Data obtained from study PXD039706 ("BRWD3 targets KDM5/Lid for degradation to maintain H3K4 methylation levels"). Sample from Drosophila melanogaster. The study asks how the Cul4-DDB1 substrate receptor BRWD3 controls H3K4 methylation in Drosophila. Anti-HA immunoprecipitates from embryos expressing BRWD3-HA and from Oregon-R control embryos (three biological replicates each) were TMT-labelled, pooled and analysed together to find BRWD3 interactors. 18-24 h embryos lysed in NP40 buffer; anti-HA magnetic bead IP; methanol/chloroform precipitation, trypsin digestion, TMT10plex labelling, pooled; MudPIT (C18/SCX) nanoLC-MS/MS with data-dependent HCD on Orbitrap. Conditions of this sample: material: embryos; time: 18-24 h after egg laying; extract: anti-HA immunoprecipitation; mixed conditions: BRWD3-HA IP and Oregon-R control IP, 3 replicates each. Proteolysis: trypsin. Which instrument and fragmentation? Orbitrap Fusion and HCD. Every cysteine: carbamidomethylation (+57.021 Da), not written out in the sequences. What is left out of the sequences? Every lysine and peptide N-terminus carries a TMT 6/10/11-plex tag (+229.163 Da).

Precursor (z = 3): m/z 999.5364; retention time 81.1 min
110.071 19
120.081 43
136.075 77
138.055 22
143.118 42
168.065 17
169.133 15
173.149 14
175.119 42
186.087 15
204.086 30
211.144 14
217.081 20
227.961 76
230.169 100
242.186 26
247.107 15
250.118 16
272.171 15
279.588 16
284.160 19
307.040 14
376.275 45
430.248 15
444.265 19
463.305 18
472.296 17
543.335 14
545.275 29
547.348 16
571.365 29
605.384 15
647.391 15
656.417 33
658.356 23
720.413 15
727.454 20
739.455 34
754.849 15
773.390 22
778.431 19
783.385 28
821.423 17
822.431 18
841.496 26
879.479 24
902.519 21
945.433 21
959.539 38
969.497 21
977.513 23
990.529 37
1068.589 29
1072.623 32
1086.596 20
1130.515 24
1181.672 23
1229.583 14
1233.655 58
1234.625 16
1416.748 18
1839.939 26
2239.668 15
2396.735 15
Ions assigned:
- 376.275: y1 +K
- 605.384: y4 +SAA
- 1233.655: y10
- 472.296: b2 +LE
- 571.365: b3 +V
- 739.455: b5 +PA
- 902.519: b6 +Y
- 959.539: b7 +G
- 1072.623: b8 +L
- 658.356: y11-NH3²⁺
- 284.160: internal-VPS
- 136.075: immonium Y
- 230.169: whole tag
Potential peptides: {"LEVPAYGLQYTEAVPSDSLESAAK": "90%"}
Mods: only the fixed ones
Molecular formula: C129[13C]8H216N28[15N]2O44
Monoisotopic mass: 2995.5796 Da
Precursor error: +2.6 ppm
Share of listed intensity explained: 31%
Bonds covered: 9 of 23
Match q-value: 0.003
Neutral mass: 2995.587 Da
Order not fixed by the main ion series: L1-E2, P4-A5, Q9-V14, P15-E20, S21-A23